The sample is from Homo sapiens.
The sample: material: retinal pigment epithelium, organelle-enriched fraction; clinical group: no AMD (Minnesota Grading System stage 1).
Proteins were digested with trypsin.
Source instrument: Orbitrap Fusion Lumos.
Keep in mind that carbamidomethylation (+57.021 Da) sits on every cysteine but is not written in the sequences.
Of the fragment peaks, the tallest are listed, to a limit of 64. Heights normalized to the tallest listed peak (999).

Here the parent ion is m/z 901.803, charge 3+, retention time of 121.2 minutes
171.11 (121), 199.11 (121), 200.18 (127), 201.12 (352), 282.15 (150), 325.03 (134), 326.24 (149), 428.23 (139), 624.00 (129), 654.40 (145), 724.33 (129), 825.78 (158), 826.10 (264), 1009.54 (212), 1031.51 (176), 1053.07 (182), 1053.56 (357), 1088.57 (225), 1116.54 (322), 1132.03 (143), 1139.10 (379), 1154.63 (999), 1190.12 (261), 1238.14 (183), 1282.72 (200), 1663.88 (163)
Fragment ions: {"428.23": "y4", "1154.63": "y10", "1282.72": "y11 +K", "1009.54": "y18^2+", "1053.07": "y19^2+ +S", "1088.57": "y20^2+ +A", "1139.10": "y21^2+ +T", "1238.14": "y23^2+ +PT", "201.12": "a2", "171.11": "internal PT-CO", "199.11": "internal PT", "1053.56": "y19^2+ isotope"}
Top hit: EVPTTASSYVDSALKPLFQLQSGHK (90%)
Elemental formula: C121H191N31O39
Calculated mass: 2702.3915 Da
Bonds covered: 8 of 24
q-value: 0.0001
Protein match: Conserved oligomeric Golgi complex subunit 2 (COG2, Q14746)